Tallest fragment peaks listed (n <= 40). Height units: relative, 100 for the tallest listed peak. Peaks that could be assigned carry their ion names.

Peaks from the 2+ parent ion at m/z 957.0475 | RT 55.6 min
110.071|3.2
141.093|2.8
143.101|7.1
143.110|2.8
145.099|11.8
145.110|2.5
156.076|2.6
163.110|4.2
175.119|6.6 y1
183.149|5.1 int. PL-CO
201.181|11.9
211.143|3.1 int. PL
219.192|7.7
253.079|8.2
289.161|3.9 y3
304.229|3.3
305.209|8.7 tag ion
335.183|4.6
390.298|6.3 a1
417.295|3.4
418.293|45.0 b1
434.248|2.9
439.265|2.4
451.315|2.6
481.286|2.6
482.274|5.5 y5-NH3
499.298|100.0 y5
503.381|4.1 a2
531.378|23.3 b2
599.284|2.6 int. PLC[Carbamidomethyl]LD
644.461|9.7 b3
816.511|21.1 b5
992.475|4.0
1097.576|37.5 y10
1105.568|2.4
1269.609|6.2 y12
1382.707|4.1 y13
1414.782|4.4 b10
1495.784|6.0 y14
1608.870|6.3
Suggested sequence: [iTRAQ8plex]-LLLGDPLC[Carbamidomethyl]LDPIGGR - 99%
Modified residues: an iTRAQ 8-plex tag on the N-terminus and carbamidomethylation on C8; Chemical formula: C78[13C]7H145N22[15N]O24S; Monoisotopic mass: 1912.0759 Da; Precursor mass error: +2.4 ppm; Matched intensity: 75%; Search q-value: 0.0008; From protein: Uncharacterized protein (C7M84_022540, A0A423U6D9); Taxon: Penaeus vannamei; Precursor neutral mass: 1912.080 Da

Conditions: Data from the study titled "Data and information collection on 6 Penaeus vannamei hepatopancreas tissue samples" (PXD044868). The sample was sourced from Penaeus vannamei. Experimental condition: material: hepatopancreas; treatment: white spot syndrome virus infection; time: 12 h post infection. enzyme=trypsin. Run on Q Exactive HF.